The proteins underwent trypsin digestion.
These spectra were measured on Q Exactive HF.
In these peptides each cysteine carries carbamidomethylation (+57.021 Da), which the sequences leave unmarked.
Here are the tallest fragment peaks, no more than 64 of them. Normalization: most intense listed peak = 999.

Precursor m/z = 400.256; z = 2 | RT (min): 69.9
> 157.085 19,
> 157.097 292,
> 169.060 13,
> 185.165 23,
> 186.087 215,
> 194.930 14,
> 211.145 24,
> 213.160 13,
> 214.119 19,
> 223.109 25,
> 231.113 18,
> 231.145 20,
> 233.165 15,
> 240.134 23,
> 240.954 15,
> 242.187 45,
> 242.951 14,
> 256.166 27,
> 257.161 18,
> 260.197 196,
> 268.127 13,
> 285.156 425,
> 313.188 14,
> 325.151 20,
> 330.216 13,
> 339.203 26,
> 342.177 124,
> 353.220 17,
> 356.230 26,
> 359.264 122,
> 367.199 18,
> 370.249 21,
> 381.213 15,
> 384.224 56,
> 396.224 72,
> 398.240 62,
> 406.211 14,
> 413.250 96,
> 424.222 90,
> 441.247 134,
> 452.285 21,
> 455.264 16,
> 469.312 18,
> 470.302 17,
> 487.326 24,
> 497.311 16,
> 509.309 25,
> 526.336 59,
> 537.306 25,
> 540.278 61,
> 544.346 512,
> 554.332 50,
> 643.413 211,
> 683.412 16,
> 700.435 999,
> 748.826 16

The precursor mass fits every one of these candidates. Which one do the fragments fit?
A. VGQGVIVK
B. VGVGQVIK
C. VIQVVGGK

Option: B; peptide: VGVGQVIK.

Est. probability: 99%
Interpreted peaks: y2 260.20, y3 359.26, y4 487.33, y5 544.35, y6 643.41, y7 700.44, b2 157.10, b3 256.17, b4 313.19, b5 441.25, y2-H2O 242.19, y4-H2O 469.31, y4-NH3 470.30, y7-NH3 683.41, b5-NH3 424.22, a5 413.25, int(VI-CO) 185.17, int(GQ) 186.09, int(VI) 213.16, int(GVG) 214.12, int(VGQ) 285.16, int(GVGQ) 342.18, int(VGQV) 384.22, int(GQVI) 398.24